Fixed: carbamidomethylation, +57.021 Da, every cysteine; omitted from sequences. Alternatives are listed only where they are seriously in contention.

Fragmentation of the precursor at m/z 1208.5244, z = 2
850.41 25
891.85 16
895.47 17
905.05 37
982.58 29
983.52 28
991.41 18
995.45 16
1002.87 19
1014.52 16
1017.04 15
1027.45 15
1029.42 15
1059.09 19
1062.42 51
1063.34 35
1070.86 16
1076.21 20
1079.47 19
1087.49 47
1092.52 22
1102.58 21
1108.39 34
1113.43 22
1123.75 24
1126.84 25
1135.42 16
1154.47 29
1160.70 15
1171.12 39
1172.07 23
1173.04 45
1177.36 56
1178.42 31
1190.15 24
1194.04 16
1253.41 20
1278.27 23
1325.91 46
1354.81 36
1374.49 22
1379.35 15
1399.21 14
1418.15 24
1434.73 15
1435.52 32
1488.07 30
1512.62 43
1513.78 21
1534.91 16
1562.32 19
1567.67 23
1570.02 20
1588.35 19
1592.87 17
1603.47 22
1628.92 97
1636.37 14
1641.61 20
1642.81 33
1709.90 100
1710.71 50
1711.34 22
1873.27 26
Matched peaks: 850.41 is y8, 991.41 is b9, 1059.09 is y19++, 1062.42 is y10, 1063.34 is y10 iso1, 1087.49 is y20++, 1177.36 is y11, 1178.42 is y11 iso1, 1434.73 is b13-NH3, 1512.62 is y14, 1513.78 is y14 iso1, 1641.61 is y15
Shortlist:
- ELGQAYIESFTDPDGNQDSSDK (confidence 0.90)
Mods: none; Formula: C101H150N26O43; Calculated mass: 2415.0350 Da; Bond coverage: 8 of 21; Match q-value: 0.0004; Measured neutral mass: 2415.034 Da

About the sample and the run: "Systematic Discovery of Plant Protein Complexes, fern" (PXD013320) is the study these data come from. The analysed material came from Ceratopteris richardii. Recorded for this sample: run type: fraction series; material: frond extract; extract: native extract, size exclusion chromatography. Enzymatic digestion was performed using trypsin. These spectra were measured on Orbitrap Fusion. Fragments were measured at unit resolution, so match them within 0.5 m/z.